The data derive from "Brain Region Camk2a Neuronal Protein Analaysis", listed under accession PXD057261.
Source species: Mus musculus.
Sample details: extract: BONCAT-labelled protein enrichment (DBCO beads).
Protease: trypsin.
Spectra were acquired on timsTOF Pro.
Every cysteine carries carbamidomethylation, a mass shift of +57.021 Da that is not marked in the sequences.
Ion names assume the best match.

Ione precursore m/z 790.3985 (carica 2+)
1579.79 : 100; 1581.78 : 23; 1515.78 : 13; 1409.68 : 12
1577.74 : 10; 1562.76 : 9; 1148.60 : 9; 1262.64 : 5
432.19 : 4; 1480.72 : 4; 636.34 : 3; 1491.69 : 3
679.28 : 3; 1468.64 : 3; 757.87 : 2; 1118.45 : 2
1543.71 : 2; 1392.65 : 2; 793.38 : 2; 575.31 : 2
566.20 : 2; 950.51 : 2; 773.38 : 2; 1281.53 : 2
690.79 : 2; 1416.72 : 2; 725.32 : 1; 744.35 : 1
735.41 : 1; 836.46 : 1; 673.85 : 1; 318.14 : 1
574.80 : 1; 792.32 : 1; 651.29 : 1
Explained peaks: b3 at 318.14; b4 at 432.19; y10++ at 574.80; y5 at 636.34; y6 at 735.41; y7 at 836.46; y8 at 950.51; y10 at 1148.60; y11 at 1262.64; y12-NH3 at 1392.65; y12 at 1409.68; y13-CH4SO at 1416.72; y13 at 1480.72; parent at 1579.79
Suggested sequence: VAM(ox)NPTNTVFDAKR
Confidence: 99%
Chemical formula: C67H110N20O22S | Theoretical neutral mass: 1578.7824 Da | Mass error: +0.0 ppm | Explained intensity: 63% | Source protein: Heat shock cognate 71 kDa protein (Hspa8, P63017) | Residues: 59-72 | Specificity: one end was not made by the enzyme | Stretches of unproven order: P5-T6, F10-R14